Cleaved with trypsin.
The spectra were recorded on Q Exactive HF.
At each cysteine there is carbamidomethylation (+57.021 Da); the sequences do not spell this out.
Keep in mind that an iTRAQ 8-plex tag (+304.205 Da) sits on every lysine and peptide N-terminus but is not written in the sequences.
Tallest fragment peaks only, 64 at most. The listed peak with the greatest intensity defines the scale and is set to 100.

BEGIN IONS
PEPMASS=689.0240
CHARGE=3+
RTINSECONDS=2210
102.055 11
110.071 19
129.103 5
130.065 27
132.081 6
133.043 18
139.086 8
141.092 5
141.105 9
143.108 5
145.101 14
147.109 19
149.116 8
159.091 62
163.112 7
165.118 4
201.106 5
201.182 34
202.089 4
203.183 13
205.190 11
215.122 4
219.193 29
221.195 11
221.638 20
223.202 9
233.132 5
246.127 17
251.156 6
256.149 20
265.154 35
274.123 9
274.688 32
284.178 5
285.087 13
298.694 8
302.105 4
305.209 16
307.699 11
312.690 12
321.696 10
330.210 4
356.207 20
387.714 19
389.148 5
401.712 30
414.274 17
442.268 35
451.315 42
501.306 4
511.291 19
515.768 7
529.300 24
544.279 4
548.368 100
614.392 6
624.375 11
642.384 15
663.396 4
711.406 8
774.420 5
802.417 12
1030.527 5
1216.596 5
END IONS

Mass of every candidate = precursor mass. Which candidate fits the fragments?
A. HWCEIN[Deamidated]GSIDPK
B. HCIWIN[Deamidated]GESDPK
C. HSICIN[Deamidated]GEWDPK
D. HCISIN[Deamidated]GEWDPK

Option: C; peptide: HSICIN[Deamidated]GEWDPK. A count of matched b and y ions gives 8 for A, 6 for B, 16 for C and 12 for D.

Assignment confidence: secure, 98%
Matched peaks: 451.315 [y1 +K], 548.368 [y2 +P], 274.688 [y2(2+)], 663.396 [y3 +D], 442.268 [b1 +H], 221.638 [b1(2+)], 529.300 [b2 +S], 265.154 [b2(2+)], 642.384 [b3 +I], 321.696 [b3(2+)], 802.417 [b4 +C], 401.712 [b4(2+)], 1030.527 [b6 +IN[Deamidated]], 515.768 [b6(2+)], 544.279 [b7(2+) +G], 1216.596 [b8 +E], 511.291 [b2-H2O], 256.149 [b2-H2O(2+)], 624.375 [b3-H2O], 312.690 [b3-H2O(2+)], 414.274 [a1], 501.306 [a2], 614.392 [a3], 774.420 [a4], 246.127 [int IC-CO], 274.123 [int IC], 389.148 [int CIN[Deamidated]], 102.055 [imm. E], 110.071 [imm. H], 133.043 [imm. C(cam)], 159.091 [imm. W], 305.209 [intact tag]